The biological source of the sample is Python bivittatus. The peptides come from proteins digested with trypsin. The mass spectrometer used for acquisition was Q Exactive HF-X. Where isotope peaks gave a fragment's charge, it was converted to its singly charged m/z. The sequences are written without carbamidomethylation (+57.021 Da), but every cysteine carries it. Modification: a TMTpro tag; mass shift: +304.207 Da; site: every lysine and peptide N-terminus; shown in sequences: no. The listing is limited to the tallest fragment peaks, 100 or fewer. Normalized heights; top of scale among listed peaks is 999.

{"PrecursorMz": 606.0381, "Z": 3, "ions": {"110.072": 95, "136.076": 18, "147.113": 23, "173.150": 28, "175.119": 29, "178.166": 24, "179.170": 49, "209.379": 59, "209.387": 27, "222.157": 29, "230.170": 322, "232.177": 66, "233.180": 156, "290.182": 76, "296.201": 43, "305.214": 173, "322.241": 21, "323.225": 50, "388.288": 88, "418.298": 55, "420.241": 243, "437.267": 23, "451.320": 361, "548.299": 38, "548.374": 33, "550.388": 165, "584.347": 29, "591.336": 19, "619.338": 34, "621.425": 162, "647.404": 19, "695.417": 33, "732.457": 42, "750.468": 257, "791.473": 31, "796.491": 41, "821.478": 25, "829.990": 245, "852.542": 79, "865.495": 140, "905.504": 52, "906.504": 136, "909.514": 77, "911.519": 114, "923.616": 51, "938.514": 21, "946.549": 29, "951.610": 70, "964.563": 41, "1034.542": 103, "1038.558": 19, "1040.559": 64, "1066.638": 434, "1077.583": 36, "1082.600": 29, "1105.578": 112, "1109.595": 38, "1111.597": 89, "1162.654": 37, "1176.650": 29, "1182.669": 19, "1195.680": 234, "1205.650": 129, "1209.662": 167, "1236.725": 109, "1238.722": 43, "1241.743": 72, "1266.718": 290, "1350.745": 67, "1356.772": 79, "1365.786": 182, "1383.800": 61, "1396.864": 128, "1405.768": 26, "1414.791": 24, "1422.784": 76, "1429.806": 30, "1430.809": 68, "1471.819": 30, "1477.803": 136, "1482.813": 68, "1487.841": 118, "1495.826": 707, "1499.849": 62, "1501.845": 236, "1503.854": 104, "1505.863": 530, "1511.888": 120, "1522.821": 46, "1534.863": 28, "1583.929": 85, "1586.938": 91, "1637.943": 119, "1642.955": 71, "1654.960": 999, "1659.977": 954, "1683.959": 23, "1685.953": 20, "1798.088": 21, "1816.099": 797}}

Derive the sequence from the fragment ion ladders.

The 3+ precursor ion, m/z 606.0381, has neutral mass 1815.092 Da.

y series, C-terminal end first, starting from the mass of water plus a proton (19.018):
y1 451.320: +432.302 = K(+304.21)
y2 550.388: +99.068 = V
y3 621.425: +71.037 = A
y4 750.468: +129.043 = E
y5 865.495: +115.027 = D
y6 964.563: +99.068 = V
y7 1396.864: +432.301 = K(+304.21)
What is left from the last y ion to MH+: 419.24 = D with the terminal +304.21

With a proton (1.007) as the starting point, the b ladder from the N-terminus reads:
b1 420.241: +419.234 = D with the terminal +304.21
b2 852.542: +432.301 = K(+304.21)
b3 951.610: +99.068 = V
b4 1066.638: +115.028 = D
b5 1195.680: +129.042 = E
b6 1266.718: +71.038 = A
b7 1365.786: +99.068 = V
Last b ion to whole peptide (MH+, less water): 432.30 = K(+304.21)

Peptide matched to the spectrum: DKVDEAVK, computed mass 1815.092 Da.

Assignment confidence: secure
Assignments: 305.214 -> tag ion | 420.241 -> b1 | 451.320 -> y1 | 550.388 -> y2 | 621.425 -> y3 | 647.404 -> internal KVD | 732.457 -> y4-H2O | 750.468 -> y4 | 852.542 -> b2 | 865.495 -> y5 | 923.616 -> a3 | 946.549 -> y6-H2O | 951.610 -> b3 | 964.563 -> y6 | 1066.638 -> b4 | 1195.680 -> b5 | 1238.722 -> a6 | 1266.718 -> b6 | 1365.786 -> b7 | 1396.864 -> y7 | 1816.099 -> precursor